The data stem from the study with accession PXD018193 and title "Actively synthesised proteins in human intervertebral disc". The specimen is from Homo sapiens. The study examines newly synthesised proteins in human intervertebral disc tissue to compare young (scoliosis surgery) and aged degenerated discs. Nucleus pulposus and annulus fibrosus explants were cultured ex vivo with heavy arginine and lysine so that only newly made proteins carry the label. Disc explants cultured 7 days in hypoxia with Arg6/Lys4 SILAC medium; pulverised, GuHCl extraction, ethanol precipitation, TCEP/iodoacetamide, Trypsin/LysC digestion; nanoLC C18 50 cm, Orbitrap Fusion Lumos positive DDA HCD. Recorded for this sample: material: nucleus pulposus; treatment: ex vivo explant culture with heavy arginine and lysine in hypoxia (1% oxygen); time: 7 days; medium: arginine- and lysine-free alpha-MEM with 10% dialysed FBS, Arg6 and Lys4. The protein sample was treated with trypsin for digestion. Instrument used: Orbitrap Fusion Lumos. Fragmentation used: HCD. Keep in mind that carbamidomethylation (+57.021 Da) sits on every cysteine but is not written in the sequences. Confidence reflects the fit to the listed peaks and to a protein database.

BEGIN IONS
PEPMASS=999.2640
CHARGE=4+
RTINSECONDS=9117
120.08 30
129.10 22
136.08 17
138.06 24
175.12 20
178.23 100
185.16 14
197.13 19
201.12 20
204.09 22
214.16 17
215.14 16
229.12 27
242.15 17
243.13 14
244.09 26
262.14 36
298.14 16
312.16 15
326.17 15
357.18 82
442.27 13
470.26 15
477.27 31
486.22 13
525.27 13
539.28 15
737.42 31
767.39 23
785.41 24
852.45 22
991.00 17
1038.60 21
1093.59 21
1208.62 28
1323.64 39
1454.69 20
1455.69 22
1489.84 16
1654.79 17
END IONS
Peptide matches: {"LDQIESVITATSANTQLVLETLAQMDDLQDFLSKDK": "90%"}
PTMs: none | Formula: C172H285N43O63S | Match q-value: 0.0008 | Source protein: Inter-alpha-trypsin inhibitor heavy chain H2 (ITIH2, P19823) | Protein's organism: Homo sapiens | Observed mass: 3993.027 Da | Order not fixed by the main ion series: L1-D2, E5-V7, I8-Q24, L28-Q29, F31-L32, S33-K34, D35-K36
Fragment ions:
- 120.08: immonium F
- 129.10: y1-H2O
- 197.13: internal-IT-H2O
- 201.12: a2
- 214.16: internal-QI-CO
- 215.14: internal-IT
- 229.12: b2
- 242.15: internal-QI
- 243.13: internal-IE
- 244.09: internal-DQ
- 262.14: y2
- 357.18: b3
- 442.27: a4
- 470.26: b4
- 477.27: y4
- 486.22: internal-DQIE
- 737.42: y6
- 767.39: b7-H2O
- 785.41: b7
- 852.45: y7
- 1093.59: y9
- 1208.62: y10
- 1323.64: y11
- 1454.69: y12
- 1455.69: y12 iso1